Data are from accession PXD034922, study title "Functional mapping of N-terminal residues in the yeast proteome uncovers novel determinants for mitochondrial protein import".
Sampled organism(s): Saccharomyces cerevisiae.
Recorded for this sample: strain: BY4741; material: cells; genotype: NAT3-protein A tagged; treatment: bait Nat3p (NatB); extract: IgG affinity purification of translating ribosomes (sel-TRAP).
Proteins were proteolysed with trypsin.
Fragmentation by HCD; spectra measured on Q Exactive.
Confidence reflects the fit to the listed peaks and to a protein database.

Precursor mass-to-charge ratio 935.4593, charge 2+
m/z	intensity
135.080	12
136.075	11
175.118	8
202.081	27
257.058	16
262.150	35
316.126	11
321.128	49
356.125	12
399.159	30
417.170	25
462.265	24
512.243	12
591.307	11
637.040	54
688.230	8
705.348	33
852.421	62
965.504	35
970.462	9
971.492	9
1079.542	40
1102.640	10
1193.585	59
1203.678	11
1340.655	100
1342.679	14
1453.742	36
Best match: SNNTLFNNIFNETVSR
Confidence: very high
Modified residues: none | Mass error: +1.3 ppm | Cleavages seen: 13 of 15 | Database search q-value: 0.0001 | From protein: Pre-mRNA-processing factor 39 (PRP39, P39682) | Taxon: Saccharomyces cerevisiae | Order not shown by the fragments: S1-N2, T13-V14
Peak annotations: 175.12: y1, 202.08: b2, 262.15: y2, 316.13: b3, 399.16: b4-H2O, 417.17: b4, 462.27: y4, 512.24: b5-H2O, 591.31: y5, 705.35: y6, 852.42: y7, 965.50: y8, 1079.54: y9, 1193.59: y10, 1340.66: y11, 1453.74: y12